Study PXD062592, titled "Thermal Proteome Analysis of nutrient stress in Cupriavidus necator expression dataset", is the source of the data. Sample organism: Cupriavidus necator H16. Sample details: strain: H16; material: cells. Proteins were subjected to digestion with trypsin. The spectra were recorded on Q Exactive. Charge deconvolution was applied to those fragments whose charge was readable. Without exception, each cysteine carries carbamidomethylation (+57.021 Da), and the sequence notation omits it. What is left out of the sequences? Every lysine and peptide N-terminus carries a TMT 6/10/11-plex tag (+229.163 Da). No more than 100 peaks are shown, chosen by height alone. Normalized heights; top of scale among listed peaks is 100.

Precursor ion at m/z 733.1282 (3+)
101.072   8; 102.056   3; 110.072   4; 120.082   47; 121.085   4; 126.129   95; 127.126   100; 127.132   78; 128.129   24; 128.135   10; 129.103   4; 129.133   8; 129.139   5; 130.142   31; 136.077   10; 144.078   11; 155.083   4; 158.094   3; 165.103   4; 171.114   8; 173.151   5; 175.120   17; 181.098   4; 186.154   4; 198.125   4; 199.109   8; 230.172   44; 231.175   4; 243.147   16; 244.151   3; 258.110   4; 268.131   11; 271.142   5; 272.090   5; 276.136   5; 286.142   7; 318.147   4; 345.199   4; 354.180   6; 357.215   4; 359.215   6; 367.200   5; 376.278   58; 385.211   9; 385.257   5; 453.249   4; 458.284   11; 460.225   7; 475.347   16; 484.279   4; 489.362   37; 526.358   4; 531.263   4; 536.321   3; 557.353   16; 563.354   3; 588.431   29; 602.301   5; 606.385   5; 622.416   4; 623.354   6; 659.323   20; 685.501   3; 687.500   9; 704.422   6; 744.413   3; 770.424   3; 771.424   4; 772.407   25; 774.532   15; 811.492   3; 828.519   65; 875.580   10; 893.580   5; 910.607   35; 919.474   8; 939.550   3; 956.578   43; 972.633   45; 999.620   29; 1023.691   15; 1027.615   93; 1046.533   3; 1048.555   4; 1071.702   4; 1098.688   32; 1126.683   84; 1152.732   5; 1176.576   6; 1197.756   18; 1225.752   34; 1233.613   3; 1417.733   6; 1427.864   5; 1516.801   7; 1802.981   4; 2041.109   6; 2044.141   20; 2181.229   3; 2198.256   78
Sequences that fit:
- RLTLDQAVVPTSVVLK - very high, 99%
Modified residues: only the fixed ones | Molecular formula: C94[13C]8H179N23[15N]2O27 | Calculated mass: 2196.3611 Da | From protein: serine-type D-Ala-D-Ala carboxypeptidase (dac, Q0KEW8) | Precursor neutral mass: 2196.363 Da | Order not fixed by the main ion series: R1-D5
Fragment matches:
376.278: y1
489.362: y2
588.431: y3
687.500: y4
774.532: y5
875.580: y6
972.633: y7
1071.702: y8
828.519: b5
956.578: b6
1027.615: b7
1126.683: b8
1225.752: b9
811.492: b5-17
939.550: b6-17
999.620: a7
1098.688: a8
1197.756: a9
171.114: int. AV
181.098: int. PT-18
199.109: int. PT
268.131: int. PTS-18
286.142: int. PTS
385.211: int. VPTS
484.279: int. PTSVV
101.072: Q immonium
230.172: whole tag
126.129: reporter ion
127.126: reporter ion
127.132: reporter ion
128.129: reporter ion
128.135: reporter ion
129.133: reporter ion
129.139: reporter ion
130.142: reporter ion
231.175: whole tag+i